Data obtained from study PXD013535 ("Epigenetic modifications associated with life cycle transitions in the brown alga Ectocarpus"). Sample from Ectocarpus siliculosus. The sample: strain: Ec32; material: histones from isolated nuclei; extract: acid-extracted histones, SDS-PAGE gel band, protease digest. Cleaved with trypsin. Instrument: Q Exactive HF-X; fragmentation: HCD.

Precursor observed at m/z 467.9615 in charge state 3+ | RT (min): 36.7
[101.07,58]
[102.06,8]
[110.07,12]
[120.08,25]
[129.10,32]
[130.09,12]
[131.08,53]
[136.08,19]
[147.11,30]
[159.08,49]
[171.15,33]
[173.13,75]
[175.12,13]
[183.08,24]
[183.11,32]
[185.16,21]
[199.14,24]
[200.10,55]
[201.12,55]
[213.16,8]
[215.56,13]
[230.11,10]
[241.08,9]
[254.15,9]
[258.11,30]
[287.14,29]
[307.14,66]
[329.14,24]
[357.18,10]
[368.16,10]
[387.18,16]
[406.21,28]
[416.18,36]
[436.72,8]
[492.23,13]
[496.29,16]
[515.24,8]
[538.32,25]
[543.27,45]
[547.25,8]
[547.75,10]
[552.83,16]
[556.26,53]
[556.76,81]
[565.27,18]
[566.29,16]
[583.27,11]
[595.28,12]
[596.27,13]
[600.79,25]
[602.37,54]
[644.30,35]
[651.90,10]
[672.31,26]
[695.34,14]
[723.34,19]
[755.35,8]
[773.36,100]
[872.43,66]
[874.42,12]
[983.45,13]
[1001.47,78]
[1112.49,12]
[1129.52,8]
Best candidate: VVVLLAGRYAGRK, 90%
Mods: none
Molecular formula: C64H112N20O15
Monoisotopic mass: 1400.8616 Da
Bonds covered: 5 of 12
Species: Ectocarpus siliculosus
Precursor neutral mass: 1400.863 Da
Order taken from the database: L5-R12
Fragment assignments: y1-H2O = 129.10, y1-NH3 = 130.09, Y immonium = 136.08, y1 = 147.11, a2 = 171.15, b2 = 199.14, y9++ = 496.29, y10++ = 552.83, y11++ = 602.37, y12++ = 651.90
Apparently also in the isolation window: ISAQEVTEHVC(cam)K, 3+, precursor 467.57. Ions: b2 = 201.12, y2 = 307.14, y3 = 406.21, y4 = 543.27, y5 = 672.31, y6 = 773.36, y7 = 872.43, y8 = 1001.47